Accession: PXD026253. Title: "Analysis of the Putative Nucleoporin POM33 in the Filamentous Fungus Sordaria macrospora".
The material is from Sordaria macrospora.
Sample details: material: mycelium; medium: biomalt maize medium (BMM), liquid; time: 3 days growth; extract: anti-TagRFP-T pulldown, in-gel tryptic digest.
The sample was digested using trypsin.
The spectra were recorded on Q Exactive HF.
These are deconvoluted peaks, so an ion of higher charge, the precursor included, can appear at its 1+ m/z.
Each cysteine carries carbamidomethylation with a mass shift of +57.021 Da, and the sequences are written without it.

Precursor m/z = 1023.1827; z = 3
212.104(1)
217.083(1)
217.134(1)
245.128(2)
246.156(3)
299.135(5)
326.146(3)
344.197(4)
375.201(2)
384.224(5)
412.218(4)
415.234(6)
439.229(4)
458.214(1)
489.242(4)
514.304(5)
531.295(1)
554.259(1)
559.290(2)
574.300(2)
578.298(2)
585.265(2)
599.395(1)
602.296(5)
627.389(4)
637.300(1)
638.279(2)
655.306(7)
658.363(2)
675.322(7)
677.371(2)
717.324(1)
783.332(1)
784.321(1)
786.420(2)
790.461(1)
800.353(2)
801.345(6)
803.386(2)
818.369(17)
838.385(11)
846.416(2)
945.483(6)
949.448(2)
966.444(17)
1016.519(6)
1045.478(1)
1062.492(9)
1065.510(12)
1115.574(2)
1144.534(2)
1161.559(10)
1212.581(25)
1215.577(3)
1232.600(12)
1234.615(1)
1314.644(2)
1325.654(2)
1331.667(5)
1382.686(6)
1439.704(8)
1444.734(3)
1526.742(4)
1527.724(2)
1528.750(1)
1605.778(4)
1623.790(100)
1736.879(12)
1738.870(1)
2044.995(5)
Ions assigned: 246.156 -> y2 +AR | 375.201 -> y3 +E | 489.242 -> y4 +N | 245.128 -> y4^2 | 675.322 -> y5 +W | 838.385 -> y6 +Y | 966.444 -> y7 +Q | 1065.510 -> y8 +V | 1212.581 -> y9 +F | 1325.654 -> y10 +I | 1382.686 -> y11 +G | 1439.704 -> y12 +G | 1526.742 -> y13 +S | 1623.790 -> y14 +P | 1736.879 -> y15 +L | 217.083 -> b2 +TD | 655.306 -> b6 | 818.369 -> b7 +Y | 1062.492 -> b9 +PF | 1161.559 -> b10 +V | 1232.600 -> b11 +A | 1331.667 -> b12 +V | 1444.734 -> b13 +L | 1605.778 -> y14-H2O | 803.386 -> y14-H2O^2 | 945.483 -> y17-NH3^2 | 637.300 -> b6-H2O | 638.279 -> b6-NH3 | 800.353 -> b7-H2O | 801.345 -> b7-NH3 | 1144.534 -> b10-NH3 | 1215.577 -> b11-NH3 | 1314.644 -> b12-NH3 | 212.104 -> PN internal | 299.135 -> PSGG internal | 326.146 -> PNN internal | 344.197 -> PFV internal | 412.218 -> PSGGI internal | 415.234 -> PFVA internal | 439.229 -> PNNL internal | 514.304 -> PFVAV internal | 559.290 -> PSGGIF internal | 602.296 -> PNNLY internal | 627.389 -> PFVAVL internal
Call: TDPNNLYPFVAVLPSGGIFVQYWNEAR
Confidence in the match: very high
Chemical formula: C144H207N35O40; Mass error: +0.8 ppm; Explained intensity: 88%; Cleavages seen: 20 of 26; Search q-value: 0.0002; Taxon: Sordaria macrospora; Neutral mass: 3066.526 Da; Order taken from the database: T1-D2, P3-L6, P8-F9, A26-R27